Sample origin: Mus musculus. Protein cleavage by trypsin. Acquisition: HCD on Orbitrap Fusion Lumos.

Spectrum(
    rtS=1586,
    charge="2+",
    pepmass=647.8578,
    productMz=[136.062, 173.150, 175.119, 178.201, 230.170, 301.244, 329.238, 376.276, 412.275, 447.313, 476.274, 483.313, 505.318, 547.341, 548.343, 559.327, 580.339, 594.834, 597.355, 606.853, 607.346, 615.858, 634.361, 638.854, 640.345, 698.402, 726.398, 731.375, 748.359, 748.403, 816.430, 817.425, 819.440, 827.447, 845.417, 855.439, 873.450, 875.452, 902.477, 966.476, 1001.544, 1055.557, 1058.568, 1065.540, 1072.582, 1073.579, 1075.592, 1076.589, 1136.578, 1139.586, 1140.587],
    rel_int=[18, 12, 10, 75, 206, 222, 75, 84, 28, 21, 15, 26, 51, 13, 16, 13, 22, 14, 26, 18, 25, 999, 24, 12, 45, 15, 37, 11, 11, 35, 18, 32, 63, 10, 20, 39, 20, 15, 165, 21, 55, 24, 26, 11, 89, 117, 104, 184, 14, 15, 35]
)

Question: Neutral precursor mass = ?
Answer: Taking the proton mass 1.00728 off the m/z and then multiplying by 2 gives 1293.701 Da.

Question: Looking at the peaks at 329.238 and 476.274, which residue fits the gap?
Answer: A residue mass of 147.035, that of methionine (M) with oxidation, matches the observed gap of 147.036.

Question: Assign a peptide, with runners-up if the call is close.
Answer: (+229.16)-VM(+15.99)ANEEK(+229.16)
Conf.: firm, 99%
Could also be: n/a

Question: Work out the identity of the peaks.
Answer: cleaved tag at 230.170, a1 at 301.244, b1 at 329.238, y1 at 376.276, b2-CH4SO at 412.275, b2 at 476.274, b3-CH4SO at 483.313, y2 at 505.318, b4-CH4SO at 597.355, p-CH4SO²⁺ at 615.858, y3 at 634.361, p-H2O²⁺ at 638.854, b5-CH4SO at 726.398, y4-NH3 at 731.375, y4 at 748.403, y5 at 819.440, b6-CH4SO at 855.439, y6-CH4SO at 902.477, y6 at 966.476

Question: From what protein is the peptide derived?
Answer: Serine/threonine-protein kinase TAO1 (Taok1, Q5F2E8), residues 528 to 534.